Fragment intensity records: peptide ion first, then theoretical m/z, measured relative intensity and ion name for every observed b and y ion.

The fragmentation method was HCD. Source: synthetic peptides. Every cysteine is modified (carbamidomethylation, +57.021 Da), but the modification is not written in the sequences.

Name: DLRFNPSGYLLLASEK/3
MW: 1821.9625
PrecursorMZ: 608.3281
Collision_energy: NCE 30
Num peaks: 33
147.1128 7 y1
229.1183 3 b2
274.1579 1 y5++
276.1554 5 y2
323.6690 10 b5++
330.7000 4 y6++
363.1874 27 y3
372.1954 12 b6++
385.2194 2 b3
387.2420 5 y7++
415.7114 11 b7++
434.2245 43 y4
444.2221 9 b8++
468.7737 2 y8++
525.7538 25 b9++
532.2878 3 b4
547.3086 70 y5
582.2958 15 b10++
589.3268 15 y11++
638.8379 6 b11++
646.3307 77 b5
660.3926 100 y6
695.3799 2 b12++
773.4767 51 y7
797.9330 2 y14++
830.4155 11 b7
887.4370 59 b8
936.5400 15 y8
993.5615 54 y9
1050.5004 44 b9
1080.5935 6 y10
1163.5844 15 b10
1276.6685 5 b11

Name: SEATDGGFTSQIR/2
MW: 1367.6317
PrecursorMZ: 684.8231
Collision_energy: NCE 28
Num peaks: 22
175.1190 14 y1
217.0819 100 b2
288.1190 54 b3
288.2030 11 y2
389.1667 17 b4
416.2616 8 y3
490.7434 2 y9++
503.2936 26 y4
504.1936 9 b5
541.2673 8 y10++
561.2151 3 b6
576.7858 16 y11++
604.3413 46 y5
618.2366 3 b7
641.3071 1 y12++
751.4097 22 y6
765.3050 3 b8
808.4312 27 y7
865.4526 67 y8
980.4796 57 y9
1081.5272 37 y10
1152.5643 24 y11

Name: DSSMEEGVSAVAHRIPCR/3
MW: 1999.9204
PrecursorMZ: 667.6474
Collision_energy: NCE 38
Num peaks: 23
175.1190 36 y1
203.0663 11 b2
290.0983 14 b3
335.1496 2 y2
351.1974 1 y5++
419.7269 5 y6++
421.1388 1 b4
432.2024 25 y3
455.2454 9 y7++
504.7796 6 y8++
540.2982 10 y9++
545.2864 14 y4
550.1813 1 b5
583.8142 46 y10++
633.3484 15 y11++
661.8591 100 y12++
701.3875 1 y5
726.3804 84 y13++
790.9017 78 y14++
838.4465 3 y6
856.4220 23 y15++
899.9380 16 y16++
1166.6211 3 y10

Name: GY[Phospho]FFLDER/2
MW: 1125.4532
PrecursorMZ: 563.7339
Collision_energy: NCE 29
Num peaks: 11
175.1190 11 y1
301.0584 100 b2
304.1616 58 y2
413.7083 2 y6++
419.1885 38 y3
448.1268 51 b3
532.2725 55 y4
595.1953 9 b4
679.3409 74 y5
708.2793 2 b5
826.4094 84 y6

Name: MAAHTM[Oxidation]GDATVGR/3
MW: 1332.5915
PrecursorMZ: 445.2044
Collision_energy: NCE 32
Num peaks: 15
175.1190 37 y1
203.0849 18 b2
232.1404 59 y2
331.2088 100 y3
411.1809 12 b4
432.2565 77 y4
503.2936 99 y5
530.7457 43 y10++
566.2642 14 y11++
601.7828 42 y12++
618.3206 14 y6
675.3420 56 y7
822.3774 17 y8
831.3124 21 b8
923.4251 47 y9

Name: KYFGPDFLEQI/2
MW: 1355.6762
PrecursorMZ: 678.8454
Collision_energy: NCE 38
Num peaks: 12
132.1019 61 y1
260.1605 25 y2
292.1656 14 b2
354.6712 3 b6++
439.2340 28 b3
496.2554 16 b4
708.3351 81 b6
764.3825 3 y6
855.4036 100 b7
968.4876 41 b8
1097.5303 17 b9
1225.5887 3 b10

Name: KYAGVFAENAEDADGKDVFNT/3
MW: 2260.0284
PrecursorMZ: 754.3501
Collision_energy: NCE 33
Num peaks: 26
120.0655 65 y1
234.1084 45 y2
292.1656 17 b2
333.6841 3 b6++
369.2027 9 b7++
381.1768 6 y3
420.2242 11 b4
433.7240 6 b8++
490.7455 14 b9++
519.2925 100 b5
526.2640 21 b10++
666.3610 56 b6
737.3981 58 b7
741.3308 3 b14++
780.3887 17 y7
866.4407 50 b8
891.4025 30 b17++
895.4156 17 y8
940.9367 11 b18++
966.4527 11 y9
980.4836 32 b9
1051.5208 17 b10
1081.4796 15 y10
1180.5634 9 b11
1210.5222 5 y11
1295.5902 5 b12

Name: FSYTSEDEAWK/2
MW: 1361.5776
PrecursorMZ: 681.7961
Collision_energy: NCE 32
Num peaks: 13
147.1128 18 y1
235.1077 46 b2
333.1921 43 y2
398.1711 2 b3
404.2292 29 y3
499.2187 4 b4
533.2719 23 y4
648.2988 23 y5
777.3414 23 y6
864.3734 97 y7
965.4211 100 y8
1128.4844 56 y9
1215.5165 41 y10

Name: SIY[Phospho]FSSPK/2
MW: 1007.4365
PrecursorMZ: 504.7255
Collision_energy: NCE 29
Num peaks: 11
147.1128 2 y1
201.1234 16 b2
244.1656 16 y2
331.1976 6 y3
418.2296 6 y4
444.1530 8 b3
461.2095 10 y7++
565.2980 14 y5
591.2214 1 b4
808.3277 100 y6
921.4117 2 y7